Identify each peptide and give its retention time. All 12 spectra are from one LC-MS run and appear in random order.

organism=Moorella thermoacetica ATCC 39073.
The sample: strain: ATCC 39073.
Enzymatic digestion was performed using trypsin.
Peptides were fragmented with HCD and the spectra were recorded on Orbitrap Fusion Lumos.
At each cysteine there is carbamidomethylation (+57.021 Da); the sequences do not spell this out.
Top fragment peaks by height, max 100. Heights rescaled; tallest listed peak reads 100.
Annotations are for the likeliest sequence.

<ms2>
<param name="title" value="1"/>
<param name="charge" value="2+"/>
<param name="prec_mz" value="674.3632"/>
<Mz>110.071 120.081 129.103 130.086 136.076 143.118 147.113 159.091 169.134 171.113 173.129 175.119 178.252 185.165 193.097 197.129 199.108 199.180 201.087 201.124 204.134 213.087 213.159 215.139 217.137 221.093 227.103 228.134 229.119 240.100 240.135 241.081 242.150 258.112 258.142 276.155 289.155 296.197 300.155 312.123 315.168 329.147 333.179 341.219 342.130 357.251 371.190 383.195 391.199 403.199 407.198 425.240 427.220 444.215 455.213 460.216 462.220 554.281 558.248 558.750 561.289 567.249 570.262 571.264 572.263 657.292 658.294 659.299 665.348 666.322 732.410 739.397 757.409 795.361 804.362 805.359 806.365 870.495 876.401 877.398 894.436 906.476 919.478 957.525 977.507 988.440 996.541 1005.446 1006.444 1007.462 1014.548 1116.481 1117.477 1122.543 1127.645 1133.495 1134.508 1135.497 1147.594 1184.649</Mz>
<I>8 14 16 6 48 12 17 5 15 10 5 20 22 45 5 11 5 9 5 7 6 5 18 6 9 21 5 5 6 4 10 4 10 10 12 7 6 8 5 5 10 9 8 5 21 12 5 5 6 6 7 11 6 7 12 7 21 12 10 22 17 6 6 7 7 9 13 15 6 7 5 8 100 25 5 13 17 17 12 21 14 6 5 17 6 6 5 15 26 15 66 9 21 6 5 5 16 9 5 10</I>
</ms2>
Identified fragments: y1 +K 147.113, y2 +G 204.134, y3 +E 333.179, y4 +E 462.220, y5 +V 561.289, y7 +PV 757.409, y8 +L 870.495, y9 +S 957.525, y10 +G 1014.548, y12 +GI 1184.649, b2 +YG 221.093, b4 +IG 391.199, y1-H2O 129.103, y1-NH3 130.086, y3-H2O 315.168, y7-H2O 739.397, y10-H2O 996.541, b5-H2O 460.216, a2 193.097, GIG internal 228.134, PVV internal 296.197, PVVE internal 425.240, PVVEE internal 554.281, Y immonium 136.076
Possible peptides: {"YGIGSLPVVEEGK": 0.99}
Probably co-isolated: VLQEAFSYMEK, charge 2, m/z 672.83; its peaks: b2 213.159, y2 276.155, b3 341.219, y3 407.198, y4 570.262, y5 657.292, y6 804.362
Recorded at 68.2 min

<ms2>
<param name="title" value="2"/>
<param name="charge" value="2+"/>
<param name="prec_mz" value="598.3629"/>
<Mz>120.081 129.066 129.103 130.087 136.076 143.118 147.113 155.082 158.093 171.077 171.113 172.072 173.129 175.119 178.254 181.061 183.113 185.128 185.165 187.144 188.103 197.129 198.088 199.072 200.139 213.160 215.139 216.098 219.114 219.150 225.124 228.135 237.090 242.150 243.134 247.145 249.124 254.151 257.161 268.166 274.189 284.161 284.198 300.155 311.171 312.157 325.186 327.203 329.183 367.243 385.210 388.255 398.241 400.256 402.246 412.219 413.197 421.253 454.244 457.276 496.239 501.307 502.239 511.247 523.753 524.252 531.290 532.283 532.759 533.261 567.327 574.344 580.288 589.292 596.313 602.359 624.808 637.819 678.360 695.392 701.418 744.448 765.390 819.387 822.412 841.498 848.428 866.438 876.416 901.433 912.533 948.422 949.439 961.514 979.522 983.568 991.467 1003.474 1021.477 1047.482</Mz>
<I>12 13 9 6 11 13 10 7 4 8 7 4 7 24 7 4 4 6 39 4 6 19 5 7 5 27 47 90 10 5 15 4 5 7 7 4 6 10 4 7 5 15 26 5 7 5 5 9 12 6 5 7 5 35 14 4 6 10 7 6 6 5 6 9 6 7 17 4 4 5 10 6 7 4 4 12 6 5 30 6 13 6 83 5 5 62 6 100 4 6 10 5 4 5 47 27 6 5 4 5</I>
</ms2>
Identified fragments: y1 +K 147.113, y3 +LQ 388.255, y4 +W 574.344, y6 +GL 744.448, y7 +P 841.498, y7(2+) 421.253, y8 +A 912.533, y9 +A 983.568, b2 +VI 213.160, b3 +A 284.198, y1-H2O 129.103, y1-NH3 130.087, y2-H2O 257.161, a2 185.165
Possible peptides: {"VIAAPGLWLQK": 0.99}
Recorded at 76.6 min

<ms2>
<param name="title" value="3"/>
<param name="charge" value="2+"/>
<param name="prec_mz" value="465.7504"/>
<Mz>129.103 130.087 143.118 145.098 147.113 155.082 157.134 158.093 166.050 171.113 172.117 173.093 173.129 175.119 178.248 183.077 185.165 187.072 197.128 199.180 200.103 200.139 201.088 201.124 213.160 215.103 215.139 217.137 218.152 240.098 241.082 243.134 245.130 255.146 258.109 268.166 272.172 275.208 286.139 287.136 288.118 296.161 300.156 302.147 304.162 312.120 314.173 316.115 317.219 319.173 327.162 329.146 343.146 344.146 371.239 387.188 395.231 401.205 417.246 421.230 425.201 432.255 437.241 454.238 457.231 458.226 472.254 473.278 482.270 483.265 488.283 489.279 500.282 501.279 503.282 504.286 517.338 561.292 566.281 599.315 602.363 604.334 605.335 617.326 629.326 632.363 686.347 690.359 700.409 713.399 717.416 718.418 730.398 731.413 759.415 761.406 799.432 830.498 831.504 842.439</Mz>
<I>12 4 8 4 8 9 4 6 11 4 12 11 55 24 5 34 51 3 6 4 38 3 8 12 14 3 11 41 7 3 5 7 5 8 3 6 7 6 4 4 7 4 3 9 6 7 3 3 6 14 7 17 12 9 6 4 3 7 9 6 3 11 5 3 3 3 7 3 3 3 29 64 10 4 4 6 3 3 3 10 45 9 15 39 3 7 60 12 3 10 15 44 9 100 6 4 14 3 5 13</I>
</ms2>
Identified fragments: y1 +R 175.119, y2 +E 304.162, y3 +L 417.246, y4 +A 488.283, y5 +E 617.326, b2 +EA 201.088, b3 +I 314.173, y1-NH3 158.093, y2-NH3 287.136, y5-H2O 599.315, b2-H2O 183.077, b3-H2O 296.161, b4-H2O 425.201, a2 173.093, parent-NH3(2+) 457.231
Possible peptides: {"EAIEALER": 0.99}
Probably co-isolated: VILTADVAK, charge 2, m/z 465.29; its peaks: y1 147.113, b2 213.160, y2 218.152, y3 317.219, y5 503.282, y6 604.334, y7 717.416, y8 830.498
Recorded at 33.1 min

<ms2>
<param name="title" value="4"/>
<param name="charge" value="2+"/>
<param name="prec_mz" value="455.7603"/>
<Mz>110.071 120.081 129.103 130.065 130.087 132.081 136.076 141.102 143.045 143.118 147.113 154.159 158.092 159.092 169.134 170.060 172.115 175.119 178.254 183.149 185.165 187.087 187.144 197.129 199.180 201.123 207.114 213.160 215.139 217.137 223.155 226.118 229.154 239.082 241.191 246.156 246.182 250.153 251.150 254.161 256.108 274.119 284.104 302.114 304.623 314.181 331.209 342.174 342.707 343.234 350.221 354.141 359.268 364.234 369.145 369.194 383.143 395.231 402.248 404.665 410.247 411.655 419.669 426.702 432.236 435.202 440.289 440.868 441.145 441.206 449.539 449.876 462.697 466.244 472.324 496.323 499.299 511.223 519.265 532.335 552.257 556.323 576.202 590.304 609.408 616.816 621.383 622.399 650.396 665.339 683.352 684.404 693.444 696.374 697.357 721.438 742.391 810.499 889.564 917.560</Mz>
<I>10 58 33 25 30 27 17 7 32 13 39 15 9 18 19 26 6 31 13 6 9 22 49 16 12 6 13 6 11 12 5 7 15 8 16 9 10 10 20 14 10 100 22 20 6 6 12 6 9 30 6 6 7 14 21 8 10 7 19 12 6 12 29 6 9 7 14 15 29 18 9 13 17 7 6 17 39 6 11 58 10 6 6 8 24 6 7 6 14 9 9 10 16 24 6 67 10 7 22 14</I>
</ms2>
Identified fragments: y1 +K 147.113, y2 +V 246.182, y3 +I 359.268, y4 +H 496.323, y5 +L 609.408, b2 +DW 302.114, b4 +LH 552.257, b5 +I 665.339, y1-H2O 129.103, y1-NH3 130.087, y2-NH3 229.154, b2-H2O 284.104, a2 274.119, HIV internal 350.221, LHI internal 364.234, H immonium 110.071, W immonium 159.092
Possible peptides: {"DWLHIVK": 0.99}
Recorded at 62.8 min

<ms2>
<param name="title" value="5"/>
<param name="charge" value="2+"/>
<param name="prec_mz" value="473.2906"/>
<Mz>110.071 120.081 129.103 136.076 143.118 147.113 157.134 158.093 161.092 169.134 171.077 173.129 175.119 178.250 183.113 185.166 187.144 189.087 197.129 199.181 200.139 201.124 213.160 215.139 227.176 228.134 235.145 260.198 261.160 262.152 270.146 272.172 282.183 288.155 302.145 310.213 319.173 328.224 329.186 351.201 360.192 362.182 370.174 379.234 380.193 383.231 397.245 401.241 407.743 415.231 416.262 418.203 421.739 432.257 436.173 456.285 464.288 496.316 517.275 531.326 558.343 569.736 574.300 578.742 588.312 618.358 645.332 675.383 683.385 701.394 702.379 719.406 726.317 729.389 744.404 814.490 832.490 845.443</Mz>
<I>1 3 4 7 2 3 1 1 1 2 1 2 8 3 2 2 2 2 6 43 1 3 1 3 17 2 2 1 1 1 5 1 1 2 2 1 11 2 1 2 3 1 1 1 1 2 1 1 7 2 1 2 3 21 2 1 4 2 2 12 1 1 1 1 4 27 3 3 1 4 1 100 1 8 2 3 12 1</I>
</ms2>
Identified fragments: y1 +R 175.119, y2 +S 262.152, y3 +G 319.173, y4 +L 432.257, y5 +V 531.326, y6 +S 618.358, y7 +T 719.406, y8 +L 832.490, b2 +LL 227.176, b3 +T 328.224, y1-NH3 158.093, y3-NH3 302.145, y4-NH3 415.231, y7-H2O 701.394, y7-NH3 702.379, y7-H2O(2+) 351.201, y8-H2O(2+) 407.743, b3-H2O 310.213, b4-H2O 397.245, b5-H2O 496.316, a2 199.181, parent-H2O(2+) 464.288, TS-CO internal 161.092, TS-H2O internal 171.077, VL-CO internal 185.166, LT-CO internal 187.144, TS internal 189.087, LT-H2O internal 197.129, VL internal 213.160, LT internal 215.139, TSV-H2O internal 270.146, TSV internal 288.155, LTSV internal 401.241
Possible peptides: {"LLTSVLGSR": 0.99}
Recorded at 48.4 min

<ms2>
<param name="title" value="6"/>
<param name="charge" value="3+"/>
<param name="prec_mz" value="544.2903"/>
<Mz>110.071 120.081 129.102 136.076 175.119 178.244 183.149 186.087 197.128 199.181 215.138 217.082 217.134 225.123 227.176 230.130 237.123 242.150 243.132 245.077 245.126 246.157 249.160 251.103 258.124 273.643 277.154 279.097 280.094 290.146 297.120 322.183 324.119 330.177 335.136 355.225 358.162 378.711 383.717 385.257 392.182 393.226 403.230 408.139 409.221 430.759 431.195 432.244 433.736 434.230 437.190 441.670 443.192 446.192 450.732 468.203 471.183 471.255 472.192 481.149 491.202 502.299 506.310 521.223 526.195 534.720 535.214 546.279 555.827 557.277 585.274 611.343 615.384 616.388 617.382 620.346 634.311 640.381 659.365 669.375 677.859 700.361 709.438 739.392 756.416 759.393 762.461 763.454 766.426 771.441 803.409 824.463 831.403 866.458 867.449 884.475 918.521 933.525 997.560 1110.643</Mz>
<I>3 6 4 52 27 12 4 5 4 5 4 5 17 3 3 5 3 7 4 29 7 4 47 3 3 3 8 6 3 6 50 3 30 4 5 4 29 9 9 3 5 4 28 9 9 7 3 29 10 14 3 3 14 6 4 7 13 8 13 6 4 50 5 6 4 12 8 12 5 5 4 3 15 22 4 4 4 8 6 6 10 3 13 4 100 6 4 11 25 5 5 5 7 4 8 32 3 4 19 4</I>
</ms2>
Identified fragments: y1 +R 175.119, y2 +A 246.157, y3 +Y 409.221, y4 +H 546.279, y4(2+) 273.643, y5 +L 659.365, y6 +P 756.416, y6(2+) 378.711, y7 +Q 884.475, y8 +L 997.560, y9 +L 1110.643, y9(2+) 555.827, y10(2+) +E 620.346, y11(2+) +D 677.859, y12(2+) +Y 759.393, b2 +LY 277.154, b3 +D 392.182, b4 +E 521.223, b5 +L 634.311, y6-NH3 739.392, y7-NH3 867.449, y7-NH3(2+) 434.230, y10-H2O(2+) 611.343, a2 249.160, DEL internal 358.162, YDE internal 408.139, H immonium 110.071, Y immonium 136.076
Possible peptides: {"LYDELLQPLHYAR": 0.99}
Recorded at 79.2 min

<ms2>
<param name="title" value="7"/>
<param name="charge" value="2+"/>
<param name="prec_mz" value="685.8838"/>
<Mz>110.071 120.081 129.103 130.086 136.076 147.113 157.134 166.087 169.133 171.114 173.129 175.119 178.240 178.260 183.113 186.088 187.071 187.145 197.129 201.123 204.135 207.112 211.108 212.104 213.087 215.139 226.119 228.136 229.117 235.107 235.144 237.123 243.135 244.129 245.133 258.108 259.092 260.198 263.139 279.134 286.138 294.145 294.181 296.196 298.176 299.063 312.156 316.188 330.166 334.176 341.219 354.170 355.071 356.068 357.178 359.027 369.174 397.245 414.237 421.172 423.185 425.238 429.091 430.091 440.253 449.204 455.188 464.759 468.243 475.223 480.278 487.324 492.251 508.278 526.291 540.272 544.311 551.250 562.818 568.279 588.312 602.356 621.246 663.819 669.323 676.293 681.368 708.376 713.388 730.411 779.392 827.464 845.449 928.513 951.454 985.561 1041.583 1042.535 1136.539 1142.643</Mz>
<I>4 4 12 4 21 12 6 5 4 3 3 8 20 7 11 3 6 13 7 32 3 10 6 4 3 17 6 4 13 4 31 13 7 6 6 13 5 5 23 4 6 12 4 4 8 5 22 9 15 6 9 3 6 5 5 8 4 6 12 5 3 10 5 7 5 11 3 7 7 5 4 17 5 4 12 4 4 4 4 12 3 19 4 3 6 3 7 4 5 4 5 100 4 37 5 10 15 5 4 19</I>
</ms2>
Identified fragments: y1 +K 147.113, y2 +I 260.198, y4 +NI 487.324, y5 +D 602.356, y6 +Q 730.411, y7 +P 827.464, y7(2+) 414.237, y8 +T 928.513, y8(2+) 464.759, y10 +TL 1142.643, b2 +EV 229.117, b3 +T 330.166, y1-H2O 129.103, y1-NH3 130.086, y6-NH3 713.388, y10-H2O(2+) 562.818, b2-H2O 211.108, b3-H2O 312.156, b4-H2O 425.238, b5-H2O 526.291, a2 201.123, TL-CO internal 187.145, TL-H2O internal 197.129, TL internal 215.139, PQ internal 226.119, NI internal 228.136, TLT-H2O internal 298.176, TLT internal 316.188, NII internal 341.219, LTPQ internal 440.253, PQDN internal 455.188
Possible peptides: {"EVTLTPQDNIIK": 0.99}
Recorded at 55.6 min

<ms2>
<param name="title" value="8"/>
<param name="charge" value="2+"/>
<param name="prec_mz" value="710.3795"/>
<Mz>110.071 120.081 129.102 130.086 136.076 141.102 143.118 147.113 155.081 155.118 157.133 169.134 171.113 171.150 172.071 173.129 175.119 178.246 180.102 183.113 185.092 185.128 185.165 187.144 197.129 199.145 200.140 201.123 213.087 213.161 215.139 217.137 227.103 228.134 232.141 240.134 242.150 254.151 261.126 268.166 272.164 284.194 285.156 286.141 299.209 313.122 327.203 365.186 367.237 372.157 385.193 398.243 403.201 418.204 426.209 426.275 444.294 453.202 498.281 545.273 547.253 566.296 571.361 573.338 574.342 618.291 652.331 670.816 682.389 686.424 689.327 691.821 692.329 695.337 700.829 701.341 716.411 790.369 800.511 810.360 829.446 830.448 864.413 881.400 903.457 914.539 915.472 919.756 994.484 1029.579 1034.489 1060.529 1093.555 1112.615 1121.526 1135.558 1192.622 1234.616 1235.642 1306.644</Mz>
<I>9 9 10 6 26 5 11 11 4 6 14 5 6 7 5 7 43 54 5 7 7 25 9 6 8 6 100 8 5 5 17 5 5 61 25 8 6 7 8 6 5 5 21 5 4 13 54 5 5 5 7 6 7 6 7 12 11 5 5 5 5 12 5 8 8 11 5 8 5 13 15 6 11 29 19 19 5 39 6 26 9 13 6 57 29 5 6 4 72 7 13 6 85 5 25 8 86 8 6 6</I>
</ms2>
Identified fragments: y1 +R 175.119, y4 +IYD 566.296, y5 +E 695.337, y6 +D 810.360, y7 +A 881.400, y8 +L 994.484, y9 +V 1093.555, y10 +V 1192.622, b2 +NI 228.134, b3 +V 327.203, b4 +V 426.275, a2 200.140, a3 299.209, VV-CO internal 171.150, IV-CO internal 185.165, VV internal 199.145, IV internal 213.161, Y immonium 136.076
Possible peptides: {"NIVVLADEIYDR": 0.99}
Probably co-isolated: IALSMITAAEADGR, charge 2, m/z 709.87; its peaks: b2 185.128, y2 232.141, y4 418.204, y7 689.327, y8 790.369, y9 903.457, y10 1034.489, y11 1121.526, y12 1234.616
Recorded at 86.8 min

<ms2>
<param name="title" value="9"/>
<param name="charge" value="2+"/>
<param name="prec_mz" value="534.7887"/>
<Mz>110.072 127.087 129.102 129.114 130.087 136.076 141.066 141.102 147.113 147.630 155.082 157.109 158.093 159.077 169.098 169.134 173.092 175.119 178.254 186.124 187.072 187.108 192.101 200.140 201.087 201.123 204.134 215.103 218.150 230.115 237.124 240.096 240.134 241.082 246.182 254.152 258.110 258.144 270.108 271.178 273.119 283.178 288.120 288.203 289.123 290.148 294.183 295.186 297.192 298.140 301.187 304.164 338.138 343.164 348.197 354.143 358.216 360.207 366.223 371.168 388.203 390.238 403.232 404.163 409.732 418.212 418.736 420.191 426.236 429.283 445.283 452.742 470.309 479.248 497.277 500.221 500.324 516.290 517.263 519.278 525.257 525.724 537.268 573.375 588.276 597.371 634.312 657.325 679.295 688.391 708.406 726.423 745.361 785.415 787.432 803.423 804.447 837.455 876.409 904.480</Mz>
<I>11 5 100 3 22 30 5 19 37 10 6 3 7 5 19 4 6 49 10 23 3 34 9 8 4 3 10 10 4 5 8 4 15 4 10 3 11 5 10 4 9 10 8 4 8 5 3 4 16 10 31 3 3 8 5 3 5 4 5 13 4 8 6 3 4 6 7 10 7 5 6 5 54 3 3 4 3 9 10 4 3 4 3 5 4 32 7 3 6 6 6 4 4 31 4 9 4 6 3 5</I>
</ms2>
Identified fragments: y1 +K 147.113, y2 +G 204.134, y3 +P 301.187, y4 +K 429.283, y5 +A 500.324, y6 +P 597.371, y7 +E 726.423, b2 +DV 215.103, b3 +Q 343.164, y1-H2O 129.102, y1-NH3 130.087, y2-H2O 186.124, y3-H2O 283.178, y7-H2O 708.406, y8-NH3 837.455, y8-H2O(2+) 418.736, a2 187.108, PAK internal 297.192, EPA internal 298.140, EPAK internal 426.236
Possible peptides: {"DVQEPAKPGK": 0.99}
Recorded at 11.0 min

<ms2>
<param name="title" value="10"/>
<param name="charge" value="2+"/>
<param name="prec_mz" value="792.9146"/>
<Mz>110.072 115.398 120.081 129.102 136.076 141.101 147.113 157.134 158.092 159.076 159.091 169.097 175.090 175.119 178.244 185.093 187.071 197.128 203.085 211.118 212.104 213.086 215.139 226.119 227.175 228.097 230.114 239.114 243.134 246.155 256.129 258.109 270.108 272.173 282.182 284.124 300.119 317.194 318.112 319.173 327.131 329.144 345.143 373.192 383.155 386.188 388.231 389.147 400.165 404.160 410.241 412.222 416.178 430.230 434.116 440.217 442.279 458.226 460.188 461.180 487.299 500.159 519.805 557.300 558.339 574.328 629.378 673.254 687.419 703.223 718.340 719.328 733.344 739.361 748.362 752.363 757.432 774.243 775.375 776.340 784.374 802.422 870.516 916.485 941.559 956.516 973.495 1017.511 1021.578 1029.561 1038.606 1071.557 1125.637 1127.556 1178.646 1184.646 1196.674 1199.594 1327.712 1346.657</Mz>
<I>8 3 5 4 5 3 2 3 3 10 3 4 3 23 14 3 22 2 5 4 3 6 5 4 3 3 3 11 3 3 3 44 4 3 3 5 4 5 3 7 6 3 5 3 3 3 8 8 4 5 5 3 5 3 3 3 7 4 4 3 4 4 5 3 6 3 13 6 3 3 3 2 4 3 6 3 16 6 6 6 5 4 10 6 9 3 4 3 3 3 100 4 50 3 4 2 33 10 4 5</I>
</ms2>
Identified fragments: y1 +R 175.119, y2 +A 246.155, y3 +A 317.194, y4 +A 388.231, y5 +V 487.299, y6 +A 558.339, y7 +A 629.378, y8 +Q 757.432, y9 +L 870.516, y10 +A 941.559, y11 +P 1038.606, y11(2+) 519.805, y12 +S 1125.637, y13 +A 1196.674, y14 +M 1327.712, b2 +DA 187.071, b3 +A 258.109, b4 +M 389.147, b5 +A 460.188, y1-NH3 158.092, y11-NH3 1021.578, a2 159.076, a3 230.114, PA-CO internal 141.101, PA internal 169.097, AM-CO internal 175.090, SP internal 185.093, AM internal 203.085, ASP internal 256.129, PAL internal 282.182, PALQ internal 410.241
Possible peptides: {"DAAMASPALQAAVAAAR": 0.99}
Recorded at 77.4 min

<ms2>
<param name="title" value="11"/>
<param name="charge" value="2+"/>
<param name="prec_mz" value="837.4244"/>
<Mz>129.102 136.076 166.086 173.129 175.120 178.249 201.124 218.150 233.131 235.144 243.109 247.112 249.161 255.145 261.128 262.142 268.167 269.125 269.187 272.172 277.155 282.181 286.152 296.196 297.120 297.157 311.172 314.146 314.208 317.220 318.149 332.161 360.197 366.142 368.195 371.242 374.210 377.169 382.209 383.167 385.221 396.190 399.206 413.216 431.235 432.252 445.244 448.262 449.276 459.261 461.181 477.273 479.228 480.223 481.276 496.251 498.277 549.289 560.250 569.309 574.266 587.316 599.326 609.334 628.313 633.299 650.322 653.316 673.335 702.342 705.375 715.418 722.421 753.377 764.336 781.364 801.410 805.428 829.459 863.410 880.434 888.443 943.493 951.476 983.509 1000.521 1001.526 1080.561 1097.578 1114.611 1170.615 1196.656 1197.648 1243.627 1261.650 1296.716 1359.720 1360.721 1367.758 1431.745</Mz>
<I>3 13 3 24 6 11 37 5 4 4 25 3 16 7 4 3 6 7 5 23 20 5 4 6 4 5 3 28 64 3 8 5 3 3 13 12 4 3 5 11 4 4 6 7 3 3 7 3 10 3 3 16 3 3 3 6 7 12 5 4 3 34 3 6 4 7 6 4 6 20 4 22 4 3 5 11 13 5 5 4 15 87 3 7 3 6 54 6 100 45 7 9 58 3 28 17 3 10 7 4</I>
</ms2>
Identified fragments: y1 +R 175.120, y2 +P 272.172, y3 +V 371.242, y5 +SE 587.316, y6 +D 702.342, y7 +V 801.410, y8 +S 888.443, y9 +I 1001.526, y10 +L 1114.611, y11 +M[Oxidation] 1261.650, y12 +V 1360.721, y13 +A 1431.745, b3 +GGQ 243.109, b4 +A 314.146, b5 +V 413.216, b6 +M[Oxidation] 560.250, b7 +L 673.335, y2-NH3 255.145, y5-H2O 569.309, y9-H2O 983.509, y10-NH3 1097.578, y11-CH4SO 1197.648, y11-H2O 1243.627, y12-CH4SO 1296.716, y13-CH4SO 1367.758, b4-NH3 297.120, b5-NH3 396.190, b6-CH4SO 496.251, b7-CH4SO 609.334, b8-CH4SO 722.421, a4 286.152, a5 385.221, parent-CH4SO(2+) 805.428, IS-CO internal 173.129, IS internal 201.124, M[Oxidation]L-CO internal 233.131, VM[Oxidation] internal 247.112, M[Oxidation]L internal 261.128, LIS-H2O internal 296.196, LIS internal 314.208, AVM[Oxidation] internal 318.149, VM[Oxidation]L internal 360.197, M[Oxidation]LI internal 374.210, AVM[Oxidation]L internal 431.235
Possible peptides: {"GGQAVM[Oxidation]LISVDSEVPR": 0.90}
Recorded at 67.5 min

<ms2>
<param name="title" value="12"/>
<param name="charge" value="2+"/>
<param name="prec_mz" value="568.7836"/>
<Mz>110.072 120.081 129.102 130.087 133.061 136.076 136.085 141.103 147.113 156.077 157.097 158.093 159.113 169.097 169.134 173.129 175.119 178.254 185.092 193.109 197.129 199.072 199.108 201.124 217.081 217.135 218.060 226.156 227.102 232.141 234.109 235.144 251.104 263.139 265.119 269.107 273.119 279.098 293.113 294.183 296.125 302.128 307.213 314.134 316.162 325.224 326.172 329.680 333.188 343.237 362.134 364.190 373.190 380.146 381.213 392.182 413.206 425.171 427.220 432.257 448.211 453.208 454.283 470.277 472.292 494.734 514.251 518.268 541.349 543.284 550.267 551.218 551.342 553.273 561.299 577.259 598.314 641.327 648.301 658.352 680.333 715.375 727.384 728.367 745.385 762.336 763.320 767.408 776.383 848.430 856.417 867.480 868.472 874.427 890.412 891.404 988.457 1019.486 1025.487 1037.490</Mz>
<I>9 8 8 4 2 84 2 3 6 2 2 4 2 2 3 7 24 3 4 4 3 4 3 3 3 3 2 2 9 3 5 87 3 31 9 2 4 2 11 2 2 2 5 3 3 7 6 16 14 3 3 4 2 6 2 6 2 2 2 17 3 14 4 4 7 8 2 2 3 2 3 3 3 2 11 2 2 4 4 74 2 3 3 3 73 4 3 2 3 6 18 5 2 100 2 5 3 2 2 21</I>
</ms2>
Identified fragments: y1 +R 175.119, y2 +G 232.141, y3 +T 333.188, y4 +V 432.257, y5 +E 561.299, y6 +P 658.352, y6(2+) 329.680, y7 +S 745.385, y8 +E 874.427, y9 +Y 1037.490, b2 +VY 263.139, b3 +E 392.182, y1-NH3 158.093, y3-NH3 316.162, y5-H2O 543.284, y6-NH3 641.327, y8-H2O 856.417, y9-H2O 1019.486, a2 235.144, a3 364.190, SP-CO internal 157.097, VT-CO internal 173.129, SP internal 185.092, ES-H2O internal 199.072, PE-CO internal 199.108, VT internal 201.124, ES internal 217.081, PE internal 227.102, YE-CO internal 265.119, YE internal 293.113, ESP-H2O internal 296.125, ESP internal 314.134, PEV internal 326.172, YES-H2O internal 362.134, YES internal 380.146, SPEV internal 413.206, PEVT internal 427.220, Y immonium 136.076
Possible peptides: {"VYESPEVTGR": 0.99}
Recorded at 22.8 min